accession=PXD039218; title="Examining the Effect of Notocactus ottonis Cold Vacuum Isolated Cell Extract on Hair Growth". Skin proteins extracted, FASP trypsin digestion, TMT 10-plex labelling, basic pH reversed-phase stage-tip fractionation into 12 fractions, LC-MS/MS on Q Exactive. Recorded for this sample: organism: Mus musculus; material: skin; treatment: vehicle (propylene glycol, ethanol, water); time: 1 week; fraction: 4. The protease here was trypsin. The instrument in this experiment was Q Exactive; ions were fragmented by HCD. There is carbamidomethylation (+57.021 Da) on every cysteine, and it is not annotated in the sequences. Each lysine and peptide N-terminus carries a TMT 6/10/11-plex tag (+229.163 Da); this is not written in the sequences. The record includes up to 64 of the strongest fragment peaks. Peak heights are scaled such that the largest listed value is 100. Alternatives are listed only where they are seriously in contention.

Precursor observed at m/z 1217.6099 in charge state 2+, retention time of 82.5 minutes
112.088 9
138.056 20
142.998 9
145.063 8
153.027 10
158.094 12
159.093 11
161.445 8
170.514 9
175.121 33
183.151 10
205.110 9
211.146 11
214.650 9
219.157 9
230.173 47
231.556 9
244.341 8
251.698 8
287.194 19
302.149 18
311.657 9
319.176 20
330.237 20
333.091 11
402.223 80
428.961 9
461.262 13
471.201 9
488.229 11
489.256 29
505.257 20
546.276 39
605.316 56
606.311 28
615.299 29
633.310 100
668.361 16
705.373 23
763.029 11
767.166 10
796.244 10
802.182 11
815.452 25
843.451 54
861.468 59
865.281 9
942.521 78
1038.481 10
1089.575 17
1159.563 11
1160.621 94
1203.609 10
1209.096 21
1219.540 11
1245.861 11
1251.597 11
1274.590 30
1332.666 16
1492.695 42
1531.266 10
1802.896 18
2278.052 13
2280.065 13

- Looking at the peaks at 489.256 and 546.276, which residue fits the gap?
  gap=57.020; residue=glycine (G); residue mass=57.021

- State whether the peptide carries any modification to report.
  Negative.

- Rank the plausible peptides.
  - GDSGSPLVCGDAVEGVVTWGSR, probability 0.99

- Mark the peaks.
  112.088 imm. R-17, 145.063 SG internal, 158.094 y1-17, 159.093 imm. W, 175.121 y1, 183.151 PL-28 internal, 211.146 PL internal, 230.173 tag ion, 287.194 b1, 302.149 y3-17, 319.176 y3, 333.091 CGD internal, 402.223 b2, 461.262 a3, 488.229 y4-17, 489.256 b3, 505.257 y4, 546.276 b4, 605.316 a5, 606.311 y5, 615.299 b5-18, 633.310 b5, 705.373 y6, 815.452 a7, 843.451 b7, 861.468 y8, 942.521 b8, 1089.575 y10, 1159.563 b10, 1160.621 y11, 1209.096 precursor-17^2+, 1274.590 b11, 1332.666 y13, 1492.695 y14

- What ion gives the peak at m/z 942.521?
  m/z 942.521 represents b8, namely the first 8 residues (GDSGSPLV), charge 1+.

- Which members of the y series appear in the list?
  y1, y3, y4, y5, y6, y8, y10, y11, y13 and y14.

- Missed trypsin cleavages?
  The peptide contains none.

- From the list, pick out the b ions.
  b1, b2, b3, b4, b5, b7, b8, b10 and b11.